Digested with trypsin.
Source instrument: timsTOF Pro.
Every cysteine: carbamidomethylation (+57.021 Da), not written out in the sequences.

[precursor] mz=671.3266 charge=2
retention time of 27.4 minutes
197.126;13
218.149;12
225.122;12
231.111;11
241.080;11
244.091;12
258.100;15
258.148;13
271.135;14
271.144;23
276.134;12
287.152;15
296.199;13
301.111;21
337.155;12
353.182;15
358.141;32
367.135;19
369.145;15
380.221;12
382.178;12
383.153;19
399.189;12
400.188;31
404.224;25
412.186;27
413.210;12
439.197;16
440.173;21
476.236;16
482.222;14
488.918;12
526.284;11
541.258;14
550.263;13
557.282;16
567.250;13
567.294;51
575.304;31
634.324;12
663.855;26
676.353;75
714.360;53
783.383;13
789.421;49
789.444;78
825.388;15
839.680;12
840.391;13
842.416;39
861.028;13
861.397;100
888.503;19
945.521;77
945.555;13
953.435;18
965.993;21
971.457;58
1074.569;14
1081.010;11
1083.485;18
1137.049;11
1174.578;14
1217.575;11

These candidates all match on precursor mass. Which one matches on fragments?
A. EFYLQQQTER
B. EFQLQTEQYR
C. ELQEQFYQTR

Answer: C
Matched b and y fragment ions: 1 for A, 0 for B and 6 for C.

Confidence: 0.99
Interpreted peaks: 225.122 [b2-H2O]; 353.182 [b3-H2O]; 404.224 [y3]; 439.197 [int QFY]; 482.222 [b4-H2O]; 541.258 [y8-H2O++]; 550.263 [y8++]; 567.294 [y4]; 714.360 [y5]; 825.388 [y6-NH3]; 842.416 [y6]; 953.435 [y7-H2O]; 971.457 [y7]